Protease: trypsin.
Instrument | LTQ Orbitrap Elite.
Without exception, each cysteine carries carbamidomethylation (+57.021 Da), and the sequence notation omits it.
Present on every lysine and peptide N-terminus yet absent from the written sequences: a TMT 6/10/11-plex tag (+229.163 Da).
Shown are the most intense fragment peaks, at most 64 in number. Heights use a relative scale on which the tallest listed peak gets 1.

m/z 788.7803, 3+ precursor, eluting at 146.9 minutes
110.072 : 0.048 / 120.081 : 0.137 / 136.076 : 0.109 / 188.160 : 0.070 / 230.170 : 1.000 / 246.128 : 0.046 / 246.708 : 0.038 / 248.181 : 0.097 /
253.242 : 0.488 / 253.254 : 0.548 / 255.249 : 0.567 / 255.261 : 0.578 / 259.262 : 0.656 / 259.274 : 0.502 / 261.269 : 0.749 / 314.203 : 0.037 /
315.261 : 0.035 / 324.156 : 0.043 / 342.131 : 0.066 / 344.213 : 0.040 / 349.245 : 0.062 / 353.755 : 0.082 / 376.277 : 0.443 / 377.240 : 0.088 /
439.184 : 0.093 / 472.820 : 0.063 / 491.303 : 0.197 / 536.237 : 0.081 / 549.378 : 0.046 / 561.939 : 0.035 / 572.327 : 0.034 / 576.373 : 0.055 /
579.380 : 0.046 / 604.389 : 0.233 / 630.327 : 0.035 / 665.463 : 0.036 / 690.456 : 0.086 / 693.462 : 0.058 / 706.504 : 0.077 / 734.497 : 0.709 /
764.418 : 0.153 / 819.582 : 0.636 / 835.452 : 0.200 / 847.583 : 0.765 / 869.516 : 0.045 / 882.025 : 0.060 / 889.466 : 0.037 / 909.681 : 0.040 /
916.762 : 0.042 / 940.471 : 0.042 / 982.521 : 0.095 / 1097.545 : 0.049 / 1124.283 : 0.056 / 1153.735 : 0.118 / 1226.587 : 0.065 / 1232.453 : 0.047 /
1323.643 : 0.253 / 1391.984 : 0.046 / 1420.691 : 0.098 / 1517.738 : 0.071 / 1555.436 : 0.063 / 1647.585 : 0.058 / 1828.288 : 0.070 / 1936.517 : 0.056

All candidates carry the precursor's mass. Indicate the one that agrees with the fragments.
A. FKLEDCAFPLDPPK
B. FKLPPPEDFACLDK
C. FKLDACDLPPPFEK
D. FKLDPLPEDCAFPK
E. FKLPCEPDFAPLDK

B. b and y ions matched: 5 for A, 15 for B, 5 for C, 5 for D and 9 for E.

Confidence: 99%
Fragment matches: 376.277 (y1) | 491.303 (y2) | 604.389 (y3) | 764.418 (y4) | 835.452 (y5) | 982.521 (y6) | 1097.545 (y7) | 1226.587 (y8) | 1323.643 (y9) | 1420.691 (y10) | 1517.738 (y11) | 377.240 (b1) | 734.497 (b2) | 847.583 (b3) | 472.820 (b4++) | 349.245 (a1) | 706.504 (a2) | 819.582 (a3) | 324.156 (int PPE) | 342.131 (int PED) | 439.184 (int PPED) | 536.237 (int PPPED) | 120.081 (immonium F) | 230.170 (tag ion)